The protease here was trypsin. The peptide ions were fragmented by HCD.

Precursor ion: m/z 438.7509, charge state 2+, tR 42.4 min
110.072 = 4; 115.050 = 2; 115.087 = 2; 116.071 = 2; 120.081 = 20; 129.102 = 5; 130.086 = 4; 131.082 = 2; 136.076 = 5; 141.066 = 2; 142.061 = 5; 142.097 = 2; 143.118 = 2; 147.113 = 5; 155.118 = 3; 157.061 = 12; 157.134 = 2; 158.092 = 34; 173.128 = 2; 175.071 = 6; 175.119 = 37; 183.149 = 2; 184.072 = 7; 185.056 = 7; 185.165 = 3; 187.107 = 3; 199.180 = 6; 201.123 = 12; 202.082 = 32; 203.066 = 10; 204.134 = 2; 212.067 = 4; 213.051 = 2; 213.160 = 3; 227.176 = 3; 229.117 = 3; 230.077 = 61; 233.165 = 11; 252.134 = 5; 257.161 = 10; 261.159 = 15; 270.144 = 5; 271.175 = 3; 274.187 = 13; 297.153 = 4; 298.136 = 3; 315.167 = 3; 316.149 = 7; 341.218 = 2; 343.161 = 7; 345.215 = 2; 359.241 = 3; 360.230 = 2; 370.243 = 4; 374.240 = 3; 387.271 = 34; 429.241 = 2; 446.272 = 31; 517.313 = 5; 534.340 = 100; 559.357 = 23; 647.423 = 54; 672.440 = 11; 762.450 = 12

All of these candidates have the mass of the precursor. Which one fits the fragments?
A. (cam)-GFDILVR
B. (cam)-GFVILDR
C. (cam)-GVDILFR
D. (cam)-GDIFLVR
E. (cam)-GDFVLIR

The answer is (cam)-GDIFLVR, option D. Count the b and y ions that match: 5 for A, 3 for B, 3 for C, 9 for D and 5 for E.

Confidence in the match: 85%
Annotated peaks: y4 (534.340) | b2 (230.077) | y5 (647.423) | y1 (175.119) | y3 (387.271) | y1-NH3 (158.092) | a2 (202.082) | imm. F (120.081) | internal IF (261.159) | y2 (274.187) | y6 (762.450) | internal DI-CO (201.123) | internal IF-CO (233.165) | y2-NH3 (257.161) | b3 (343.161) | y4-NH3 (517.313) | b2-H2O (212.067) | y3-NH3 (370.243) | a3 (315.167) | internal IFL (374.240) | internal DI (229.117) | internal LV-CO (185.165) | internal LV (213.160) | b1 (115.050) | internal FLV (360.230)